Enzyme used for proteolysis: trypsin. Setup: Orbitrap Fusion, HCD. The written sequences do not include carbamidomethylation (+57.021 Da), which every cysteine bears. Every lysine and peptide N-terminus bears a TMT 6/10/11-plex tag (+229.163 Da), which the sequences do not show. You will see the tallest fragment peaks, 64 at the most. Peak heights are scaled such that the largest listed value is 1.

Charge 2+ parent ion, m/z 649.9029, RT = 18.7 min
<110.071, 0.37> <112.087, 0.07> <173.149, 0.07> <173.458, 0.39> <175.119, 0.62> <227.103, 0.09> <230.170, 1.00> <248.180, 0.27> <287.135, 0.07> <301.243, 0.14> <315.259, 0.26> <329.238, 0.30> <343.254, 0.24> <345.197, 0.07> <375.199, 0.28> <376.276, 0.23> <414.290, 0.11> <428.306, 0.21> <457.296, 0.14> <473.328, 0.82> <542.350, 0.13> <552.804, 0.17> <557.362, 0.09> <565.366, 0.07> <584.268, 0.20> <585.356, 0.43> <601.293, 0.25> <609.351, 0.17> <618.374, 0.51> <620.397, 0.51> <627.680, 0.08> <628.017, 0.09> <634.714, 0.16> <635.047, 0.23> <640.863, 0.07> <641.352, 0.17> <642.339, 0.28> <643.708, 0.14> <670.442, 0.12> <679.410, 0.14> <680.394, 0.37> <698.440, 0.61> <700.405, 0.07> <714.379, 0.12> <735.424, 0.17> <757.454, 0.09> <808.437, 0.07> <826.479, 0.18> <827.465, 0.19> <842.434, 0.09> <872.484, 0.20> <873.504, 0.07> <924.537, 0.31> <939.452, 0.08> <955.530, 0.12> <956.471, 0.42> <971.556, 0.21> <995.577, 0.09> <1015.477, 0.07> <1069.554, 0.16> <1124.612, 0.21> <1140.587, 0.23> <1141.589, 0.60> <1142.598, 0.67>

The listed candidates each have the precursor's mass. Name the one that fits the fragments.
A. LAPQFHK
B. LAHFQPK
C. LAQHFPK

The answer is C, LAQHFPK. The counts of b and y ions that match are 3 for A, 5 for B and 9 for C.

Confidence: 0.98
Peak assignments: 376.28 -> y1 +K, 473.33 -> y2 +P, 620.40 -> y3 +F, 757.45 -> y4 +H, 343.25 -> b1 +L, 414.29 -> b2 +A, 542.35 -> b3 +Q, 679.41 -> b4 +H, 826.48 -> b5 +F, 315.26 -> a1, 110.07 -> imm. H, 230.17 -> intact tag
Apparently also in the isolation window: INQLPEAER (2+, m/z 649.87): 175.12 -> y1, 375.20 -> y3, 457.30 -> b2, 585.36 -> b3, 601.29 -> y5, 698.44 -> b4, 714.38 -> y6, 842.43 -> y7, 924.54 -> b6, 995.58 -> b7, 1124.61 -> b8